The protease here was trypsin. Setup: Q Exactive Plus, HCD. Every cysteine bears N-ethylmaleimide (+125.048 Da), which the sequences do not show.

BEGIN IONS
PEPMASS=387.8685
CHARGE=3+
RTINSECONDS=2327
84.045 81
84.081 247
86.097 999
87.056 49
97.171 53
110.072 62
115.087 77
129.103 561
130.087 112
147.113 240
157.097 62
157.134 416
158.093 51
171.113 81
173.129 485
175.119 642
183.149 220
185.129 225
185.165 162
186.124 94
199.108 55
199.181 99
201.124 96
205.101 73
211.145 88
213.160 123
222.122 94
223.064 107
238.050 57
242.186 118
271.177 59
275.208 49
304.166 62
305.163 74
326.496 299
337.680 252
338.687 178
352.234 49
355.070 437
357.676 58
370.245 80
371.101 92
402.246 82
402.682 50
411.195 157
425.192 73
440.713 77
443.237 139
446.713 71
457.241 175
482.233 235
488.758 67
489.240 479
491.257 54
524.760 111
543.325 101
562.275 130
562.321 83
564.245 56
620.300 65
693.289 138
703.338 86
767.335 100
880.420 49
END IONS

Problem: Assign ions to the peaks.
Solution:
ion	m/z
immonium K-NH3	84.08
immonium L/I	86.10
y(1)-H2O	129.10
y(1)-NH3	130.09
y(1)	147.11
a(2)	157.13
b(2)	185.13
y(8)(3+)	326.50
y(7)(2+)	440.71
y(8)-CH4SO(2+)	457.24
y(8)(2+)	489.24
y(9)(2+)	524.76
y(5)	620.30
y(6)-CH4SO	703.34
y(6)	767.34
y(7)	880.42

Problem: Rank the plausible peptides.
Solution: LAPLM[+15.9949]SDRDK
Reliability: 99%
Also possible: none